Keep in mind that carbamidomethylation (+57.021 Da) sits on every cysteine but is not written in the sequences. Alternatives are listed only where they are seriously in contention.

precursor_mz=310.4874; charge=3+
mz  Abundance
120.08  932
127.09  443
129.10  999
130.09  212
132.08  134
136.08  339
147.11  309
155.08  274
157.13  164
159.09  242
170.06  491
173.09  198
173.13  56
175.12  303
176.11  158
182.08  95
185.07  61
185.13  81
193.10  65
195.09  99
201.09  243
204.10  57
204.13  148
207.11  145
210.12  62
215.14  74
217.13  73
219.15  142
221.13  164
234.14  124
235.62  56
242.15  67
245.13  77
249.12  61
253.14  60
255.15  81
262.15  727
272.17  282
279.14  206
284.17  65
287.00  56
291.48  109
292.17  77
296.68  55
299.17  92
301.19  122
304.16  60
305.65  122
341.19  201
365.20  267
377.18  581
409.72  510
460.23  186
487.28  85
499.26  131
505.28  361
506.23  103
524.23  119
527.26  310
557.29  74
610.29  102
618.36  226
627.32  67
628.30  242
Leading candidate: GPFTGQ(deam)GHK
Confidence: 98%
Modified residues: deamidation on Q6 | Molecular formula: C41H60N12O13 | Calculated mass: 928.4403 Da | Error: +0.1 ppm | Intensity explained: 34% | Cleavages seen: 8 of 8 | Order not fixed by the main ion series: none
Identified fragments: 147.11 = y1 | 284.17 = y2 | 341.19 = y3 | 235.62 = y4++ | 527.26 = y5 | 628.30 = y6 | 291.48 = y8+++ | 155.08 = b2 | 129.10 = y1-H2O | 130.09 = y1-NH3 | 610.29 = y6-H2O | 305.65 = y6-H2O++ | 127.09 = a2 | 120.08 = imm(F)

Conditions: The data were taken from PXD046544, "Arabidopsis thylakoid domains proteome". Species of origin: Arabidopsis thaliana. The sample: strain: Col-0; genotype: wild type; material: thylakoid grana fraction. Digest: trypsin. Fragmentation: HCD; instrument: Q Exactive.